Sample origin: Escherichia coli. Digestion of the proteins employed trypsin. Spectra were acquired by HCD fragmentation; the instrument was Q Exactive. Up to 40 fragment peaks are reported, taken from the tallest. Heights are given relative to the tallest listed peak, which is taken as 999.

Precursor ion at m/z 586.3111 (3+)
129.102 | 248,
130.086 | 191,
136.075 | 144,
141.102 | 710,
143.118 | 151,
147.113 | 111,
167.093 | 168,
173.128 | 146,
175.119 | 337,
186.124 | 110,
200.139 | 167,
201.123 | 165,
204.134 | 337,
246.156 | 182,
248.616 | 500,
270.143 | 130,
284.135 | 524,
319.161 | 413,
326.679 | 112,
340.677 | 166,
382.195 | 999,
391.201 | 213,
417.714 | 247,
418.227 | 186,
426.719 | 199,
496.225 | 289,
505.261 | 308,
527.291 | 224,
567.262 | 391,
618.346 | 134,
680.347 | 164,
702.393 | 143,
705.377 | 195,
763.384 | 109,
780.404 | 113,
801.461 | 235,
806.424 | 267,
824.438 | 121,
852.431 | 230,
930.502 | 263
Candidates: {"RSHDALTAVTSLSVD(cam)K": "70%"}
Peaks accounted for:
129.102 | 248 (y1-H2O),
130.086 | 191 (y1-NH3),
136.075 | 144 (n/a),
141.102 | 710 (n/a),
143.118 | 151 (n/a),
147.113 | 111 (y1),
167.093 | 168 (n/a),
173.128 | 146 (internal VT-CO),
175.119 | 337 (n/a),
186.124 | 110 (n/a),
200.139 | 167 (n/a),
201.123 | 165 (internal VT),
204.134 | 337 (n/a),
246.156 | 182 (n/a),
248.616 | 500 (b4^2+),
270.143 | 130 (n/a),
284.135 | 524 (b5^2+),
319.161 | 413 (y2),
326.679 | 112 (n/a),
340.677 | 166 (b6^2+),
382.195 | 999 (b7-H2O^2+),
391.201 | 213 (b7^2+),
417.714 | 247 (b8-H2O^2+),
418.227 | 186 (y3),
426.719 | 199 (b8^2+),
496.225 | 289 (b4),
505.261 | 308 (y4),
527.291 | 224 (n/a),
567.262 | 391 (b5),
618.346 | 134 (y5),
680.347 | 164 (b6),
702.393 | 143 (n/a),
705.377 | 195 (y6),
763.384 | 109 (b7-H2O),
780.404 | 113 (n/a),
801.461 | 235 (n/a),
806.424 | 267 (y7),
824.438 | 121 (a8),
852.431 | 230 (b8),
930.502 | 263 (n/a)